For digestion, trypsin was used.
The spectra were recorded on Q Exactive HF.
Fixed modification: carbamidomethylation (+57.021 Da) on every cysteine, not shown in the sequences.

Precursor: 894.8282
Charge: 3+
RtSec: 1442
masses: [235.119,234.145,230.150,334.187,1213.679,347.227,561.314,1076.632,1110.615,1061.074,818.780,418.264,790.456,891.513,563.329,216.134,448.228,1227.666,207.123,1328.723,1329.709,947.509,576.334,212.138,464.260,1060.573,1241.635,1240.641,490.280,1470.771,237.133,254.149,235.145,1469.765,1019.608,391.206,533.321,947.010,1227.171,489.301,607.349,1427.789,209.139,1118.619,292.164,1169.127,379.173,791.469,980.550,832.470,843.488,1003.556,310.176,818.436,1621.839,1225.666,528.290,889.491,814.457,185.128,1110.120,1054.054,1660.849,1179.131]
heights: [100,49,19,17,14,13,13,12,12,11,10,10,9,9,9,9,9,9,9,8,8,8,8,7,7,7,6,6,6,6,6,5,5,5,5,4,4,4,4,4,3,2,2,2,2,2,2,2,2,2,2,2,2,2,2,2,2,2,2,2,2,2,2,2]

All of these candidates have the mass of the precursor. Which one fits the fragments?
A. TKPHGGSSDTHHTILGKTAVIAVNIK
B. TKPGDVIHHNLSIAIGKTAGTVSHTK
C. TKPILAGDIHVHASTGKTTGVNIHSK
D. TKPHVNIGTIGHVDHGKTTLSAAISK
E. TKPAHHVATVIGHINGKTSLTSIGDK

Answer: D (TKPHVNIGTIGHVDHGKTTLSAAISK). Matched b and y ions per candidate: 4 for A, 3 for B, 4 for C, 25 for D and 3 for E.

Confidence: high
Peaks accounted for:
235.12	int(PH)
234.15	y2
230.15	b2
334.19	int(PHV)
1213.68	y12
347.23	y3
561.31	int(PHVNI)
1076.63	y11
1061.07	y21++ M+1
418.26	y4
790.46	b7
891.51	y9
563.33	b5
216.13	y2-H2O
448.23	int(PHVN)
1227.67	y24++ M+1
207.12	int(PH-CO)
1328.72	y13
947.51	b18++ M+1
576.33	y6
212.14	b2-H2O
464.26	b4
1060.57	y21++
1470.77	b14 M+1
237.13	int(HV)
1469.77	b14
1019.61	y10
947.01	b18++
1227.17	y24++
489.30	y5
607.35	y12++
1427.79	y14
209.14	int(HV-CO)
1118.62	b11
1003.56	y20++
310.18	b3-NH3
1621.84	y16
185.13	int(AI)
1110.12	y22++
1054.05	b20++